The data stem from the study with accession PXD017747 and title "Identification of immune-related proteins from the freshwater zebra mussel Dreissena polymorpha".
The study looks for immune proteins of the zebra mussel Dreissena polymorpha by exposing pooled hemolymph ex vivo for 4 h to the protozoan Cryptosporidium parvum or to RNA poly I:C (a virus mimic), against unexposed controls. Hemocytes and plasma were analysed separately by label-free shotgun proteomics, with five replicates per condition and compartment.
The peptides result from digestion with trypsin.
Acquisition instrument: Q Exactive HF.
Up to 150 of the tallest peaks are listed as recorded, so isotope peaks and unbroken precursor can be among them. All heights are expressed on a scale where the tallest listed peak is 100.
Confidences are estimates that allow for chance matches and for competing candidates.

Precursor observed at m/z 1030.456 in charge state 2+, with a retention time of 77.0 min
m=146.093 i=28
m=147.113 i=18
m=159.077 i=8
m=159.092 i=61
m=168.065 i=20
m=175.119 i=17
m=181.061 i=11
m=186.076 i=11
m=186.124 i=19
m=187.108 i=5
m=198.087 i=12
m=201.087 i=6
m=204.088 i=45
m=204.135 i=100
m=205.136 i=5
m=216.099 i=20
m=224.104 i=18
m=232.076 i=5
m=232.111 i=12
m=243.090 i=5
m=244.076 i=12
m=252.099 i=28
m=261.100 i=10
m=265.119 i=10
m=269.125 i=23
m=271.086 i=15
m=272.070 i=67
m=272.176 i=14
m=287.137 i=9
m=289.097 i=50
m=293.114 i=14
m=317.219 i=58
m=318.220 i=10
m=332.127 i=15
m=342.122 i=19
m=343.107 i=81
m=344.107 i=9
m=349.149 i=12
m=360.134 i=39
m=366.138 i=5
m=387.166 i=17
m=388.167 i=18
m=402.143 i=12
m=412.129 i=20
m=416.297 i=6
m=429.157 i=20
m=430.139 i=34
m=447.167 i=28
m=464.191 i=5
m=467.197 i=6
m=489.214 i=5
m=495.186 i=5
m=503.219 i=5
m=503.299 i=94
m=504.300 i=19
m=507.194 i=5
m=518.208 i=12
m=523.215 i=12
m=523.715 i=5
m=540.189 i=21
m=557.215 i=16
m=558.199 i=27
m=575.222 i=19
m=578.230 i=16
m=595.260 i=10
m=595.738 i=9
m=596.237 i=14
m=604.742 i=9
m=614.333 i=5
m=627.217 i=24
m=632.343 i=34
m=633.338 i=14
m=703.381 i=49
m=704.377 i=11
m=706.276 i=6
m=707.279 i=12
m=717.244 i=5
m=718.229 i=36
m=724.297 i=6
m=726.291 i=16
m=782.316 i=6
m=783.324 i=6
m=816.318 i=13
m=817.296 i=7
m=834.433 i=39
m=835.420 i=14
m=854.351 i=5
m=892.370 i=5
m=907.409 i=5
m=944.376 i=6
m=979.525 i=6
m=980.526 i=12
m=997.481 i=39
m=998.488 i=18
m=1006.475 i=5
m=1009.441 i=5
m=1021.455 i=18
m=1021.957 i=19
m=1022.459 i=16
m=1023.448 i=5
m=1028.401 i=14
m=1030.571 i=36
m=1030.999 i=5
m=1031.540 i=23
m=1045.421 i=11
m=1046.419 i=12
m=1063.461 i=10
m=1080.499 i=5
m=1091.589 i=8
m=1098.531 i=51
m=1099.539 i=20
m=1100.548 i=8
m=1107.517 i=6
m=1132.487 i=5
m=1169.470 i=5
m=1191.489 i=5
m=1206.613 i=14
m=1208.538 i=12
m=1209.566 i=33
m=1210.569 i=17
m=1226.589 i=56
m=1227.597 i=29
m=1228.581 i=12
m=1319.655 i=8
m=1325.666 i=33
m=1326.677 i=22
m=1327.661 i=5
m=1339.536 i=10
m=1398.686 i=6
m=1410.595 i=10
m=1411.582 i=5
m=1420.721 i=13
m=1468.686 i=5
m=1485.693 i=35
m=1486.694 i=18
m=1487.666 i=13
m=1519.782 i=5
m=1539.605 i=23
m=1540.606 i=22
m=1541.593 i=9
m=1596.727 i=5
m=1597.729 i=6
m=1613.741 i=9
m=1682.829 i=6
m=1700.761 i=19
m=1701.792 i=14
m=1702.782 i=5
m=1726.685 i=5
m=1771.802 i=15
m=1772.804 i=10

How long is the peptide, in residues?
Residues: 17.

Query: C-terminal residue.
Lysine (K).

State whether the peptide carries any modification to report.
Yes - carbamidomethylation on C2 and carbamidomethylation on C6.

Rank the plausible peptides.
QC[Carbamidomethyl]ASQC[Carbamidomethyl]VQTYMAEWIGK, very strong, 99%

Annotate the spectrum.
147.113 = y1 | 159.077 = internal AS | 159.092 = imm. W | 186.124 = y2-H2O | 187.108 = y2-NH3 | 198.087 = internal SQ-H2O | 201.087 = internal AE | 204.135 = y2 | 205.136 = y2 M+1 | 216.099 = internal SQ | 232.076 = internal C[Carbamidomethyl]A | 261.100 = a2 | 265.119 = internal TY | 269.125 = internal ASQ-H2O | 271.086 = b2-H2O | 272.070 = b2-NH3 | 287.137 = internal ASQ | 289.097 = b2 | 317.219 = y3 | 318.220 = y3 M+1 | 332.127 = internal MAE | 342.122 = b3-H2O | 343.107 = b3-NH3 | 344.107 = b3-NH3 M+1 | 360.134 = b3 | 387.166 = internal AEW | 388.167 = internal QC[Carbamidomethyl]V | 429.157 = b4-H2O | 430.139 = b4-NH3 | 447.167 = b4 | 467.197 = internal TYMA | 489.214 = internal C[Carbamidomethyl]VQT | 503.299 = y4 | 504.300 = y4 M+1 | 518.208 = internal MAEW | 557.215 = b5-H2O | 558.199 = b5-NH3 | 575.222 = b5 | 614.333 = y5-H2O | 632.343 = y5 | 703.381 = y6 | 717.244 = b6-H2O | 718.229 = b6-NH3 | 816.318 = b7-H2O | 817.296 = b7-NH3 | 944.376 = b8-H2O | 997.481 = y8 | 998.488 = y8 M+1 | 1021.455 = precursor-H2O^2 | 1021.957 = precursor-H2O^2 M+1 | 1022.459 = precursor-H2O^2 M+2 | 1045.421 = b9-H2O | 1046.419 = b9-H2O M+1 | 1098.531 = y9 | 1099.539 = y9 M+1 | 1100.548 = y9 M+2 | 1209.566 = y10-NH3 | 1210.569 = y10-NH3 M+1 | 1226.589 = y10 | 1227.597 = y10 M+1 | 1325.666 = y11 | 1326.677 = y11 M+1 | 1339.536 = b11-H2O | 1485.693 = y12 | 1486.694 = y12 M+1 | 1539.605 = b13-H2O | 1540.606 = b13-H2O M+1 | 1596.727 = y13-NH3 | 1597.729 = y13-NH3 M+1 | 1613.741 = y13 | 1726.685 = b14-NH3 | 1771.802 = y15 | 1772.804 = y15 M+1